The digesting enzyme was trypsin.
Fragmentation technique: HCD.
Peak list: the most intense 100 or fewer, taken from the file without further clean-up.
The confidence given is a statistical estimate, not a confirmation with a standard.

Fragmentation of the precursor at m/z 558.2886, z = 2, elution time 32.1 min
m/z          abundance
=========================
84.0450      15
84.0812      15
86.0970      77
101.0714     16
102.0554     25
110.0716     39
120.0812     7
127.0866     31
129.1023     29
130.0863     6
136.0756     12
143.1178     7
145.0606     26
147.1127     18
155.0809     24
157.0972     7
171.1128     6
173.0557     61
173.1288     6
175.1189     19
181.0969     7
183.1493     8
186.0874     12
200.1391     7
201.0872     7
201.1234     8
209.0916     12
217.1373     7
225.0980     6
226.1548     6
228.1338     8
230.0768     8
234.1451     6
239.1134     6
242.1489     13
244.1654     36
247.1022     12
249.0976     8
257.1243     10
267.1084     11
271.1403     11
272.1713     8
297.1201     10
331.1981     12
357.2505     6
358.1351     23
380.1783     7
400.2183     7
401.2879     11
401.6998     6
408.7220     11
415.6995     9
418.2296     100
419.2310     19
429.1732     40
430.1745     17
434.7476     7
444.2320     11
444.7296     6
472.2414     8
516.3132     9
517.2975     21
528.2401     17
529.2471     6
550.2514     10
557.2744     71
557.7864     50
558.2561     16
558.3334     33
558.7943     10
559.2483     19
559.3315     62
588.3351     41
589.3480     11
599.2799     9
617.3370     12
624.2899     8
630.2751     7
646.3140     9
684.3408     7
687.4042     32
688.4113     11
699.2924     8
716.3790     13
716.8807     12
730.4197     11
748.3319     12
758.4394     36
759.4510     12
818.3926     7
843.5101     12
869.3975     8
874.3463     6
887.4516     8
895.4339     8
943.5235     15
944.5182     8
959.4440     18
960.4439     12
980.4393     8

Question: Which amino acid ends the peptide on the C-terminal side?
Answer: Lysine, symbol K.

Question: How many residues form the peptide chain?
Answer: Length: 11 residues.

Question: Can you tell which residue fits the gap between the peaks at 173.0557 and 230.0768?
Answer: The peaks are 57.0211 apart, matching glycine (G) with residue mass 57.0215.

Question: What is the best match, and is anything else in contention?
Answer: (+43.01)-EGQAVAVPSSK
Match confidence: almost certain, 99%

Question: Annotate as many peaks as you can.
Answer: 147.1127 y1; 234.1451 y2; 418.2296 y4; 517.2975 y5; 588.3351 y6; 687.4042 y7; 758.4394 y8; 943.5235 y10; 173.0557 b1; 230.0768 b2; 358.1351 b3; 429.1732 b4; 528.2401 b5; 599.2799 b6; 129.1023 y1-H2O; 130.0863 y1-NH3; 400.2183 y4-H2O; 434.7476 y9-H2O 2+; 145.0606 a1; 242.1489 AVA internal; 257.1243 GQA internal; 84.0450 imm(E-H2O); 84.0812 imm(K-NH3); 101.0714 imm(Q); 102.0554 imm(E); 419.2310 y4 isotope; 430.1745 b4 isotope; 529.2471 b5 isotope; 688.4113 y7 isotope

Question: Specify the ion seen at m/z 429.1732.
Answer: What appears at m/z 429.1732 is b4, namely the first 4 residues (EGQA), charge 1+.

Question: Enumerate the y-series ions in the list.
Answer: y1, y2, y4, y5, y6, y7, y8 and y10.

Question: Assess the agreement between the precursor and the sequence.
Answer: Taking 558.2882 as the calculated m/z, the error equals +0.7 ppm.

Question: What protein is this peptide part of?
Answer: Zinc finger protein basonuclin-2 (BNC2, Q6ZN30), residues 267 to 277.